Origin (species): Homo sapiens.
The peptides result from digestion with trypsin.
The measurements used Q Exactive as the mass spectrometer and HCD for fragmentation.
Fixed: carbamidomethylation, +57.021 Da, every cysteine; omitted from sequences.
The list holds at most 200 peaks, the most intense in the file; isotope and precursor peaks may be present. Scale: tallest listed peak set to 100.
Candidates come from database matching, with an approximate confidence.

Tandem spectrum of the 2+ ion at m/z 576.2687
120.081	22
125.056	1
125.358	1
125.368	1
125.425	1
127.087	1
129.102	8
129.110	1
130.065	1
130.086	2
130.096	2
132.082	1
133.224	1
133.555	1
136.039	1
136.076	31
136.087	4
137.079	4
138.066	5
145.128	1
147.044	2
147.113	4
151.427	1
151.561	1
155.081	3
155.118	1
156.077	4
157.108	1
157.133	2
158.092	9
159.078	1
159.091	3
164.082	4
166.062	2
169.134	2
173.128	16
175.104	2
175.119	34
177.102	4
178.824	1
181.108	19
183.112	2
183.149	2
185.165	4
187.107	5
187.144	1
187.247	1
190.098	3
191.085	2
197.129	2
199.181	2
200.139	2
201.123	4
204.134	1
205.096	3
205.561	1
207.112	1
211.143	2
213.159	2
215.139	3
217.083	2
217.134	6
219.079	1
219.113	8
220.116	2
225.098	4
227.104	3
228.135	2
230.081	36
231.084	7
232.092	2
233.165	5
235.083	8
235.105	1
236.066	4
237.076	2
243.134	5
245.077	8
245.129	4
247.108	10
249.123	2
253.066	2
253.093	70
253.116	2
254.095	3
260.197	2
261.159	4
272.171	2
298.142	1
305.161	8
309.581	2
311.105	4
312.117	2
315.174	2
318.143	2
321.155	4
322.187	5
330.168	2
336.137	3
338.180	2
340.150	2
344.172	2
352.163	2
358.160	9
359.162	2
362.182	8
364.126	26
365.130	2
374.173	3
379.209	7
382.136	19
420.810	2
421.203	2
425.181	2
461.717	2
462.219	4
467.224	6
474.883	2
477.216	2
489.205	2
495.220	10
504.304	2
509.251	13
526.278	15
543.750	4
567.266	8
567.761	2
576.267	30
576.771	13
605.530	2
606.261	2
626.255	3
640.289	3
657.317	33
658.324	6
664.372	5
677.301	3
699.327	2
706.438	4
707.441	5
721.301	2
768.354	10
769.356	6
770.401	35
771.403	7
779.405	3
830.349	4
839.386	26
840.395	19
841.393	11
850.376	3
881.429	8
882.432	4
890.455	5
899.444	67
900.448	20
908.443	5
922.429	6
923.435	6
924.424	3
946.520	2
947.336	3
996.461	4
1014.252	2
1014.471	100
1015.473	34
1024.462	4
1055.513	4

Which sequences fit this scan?
HDEIMFGFR 0.99

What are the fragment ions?
120.08: imm F
157.11: y1-H2O+
158.09: y1-NH3+
175.12: y1+
177.10: internal FG-CO
205.10: internal FG
215.14: internal EI-CO
217.08: internal DE-CO
225.10: a2+
235.08: b2-H2O+
243.13: internal EI
245.08: internal DE
245.13: internal IM
253.09: b2+
254.10: b2+ M+1
305.16: y2-NH3+
322.19: y2+
336.14: internal MFG
340.15: internal DEI-H2O
352.16: internal FGF
358.16: internal DEI
359.16: internal DEI M+1
362.18: y3-NH3+
364.13: b3-H2O+
365.13: b3-H2O+ M+1
374.17: internal EIM
379.21: y3+
382.14: b3+
467.22: a4+
489.21: internal DEIM
495.22: b4+
509.25: y4-NH3+
526.28: y4+
567.27: parent-H2O++
576.27: parent++
576.77: parent++ M+1
626.26: b5+
640.29: y5-NH3+
657.32: y5+
658.32: y5+ M+1
770.40: y6+
771.40: y6+ M+1
830.35: b7+
881.43: y7-H2O+
882.43: y7-H2O+ M+1
899.44: y7+
900.45: y7+ M+1
996.46: y8-H2O+
1014.47: y8+
1015.47: y8+ M+1

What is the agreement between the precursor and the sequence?
The error is -0.1 ppm, given a calculated m/z of 576.2688.

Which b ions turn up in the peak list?
b2, b3, b4, b5 and b7.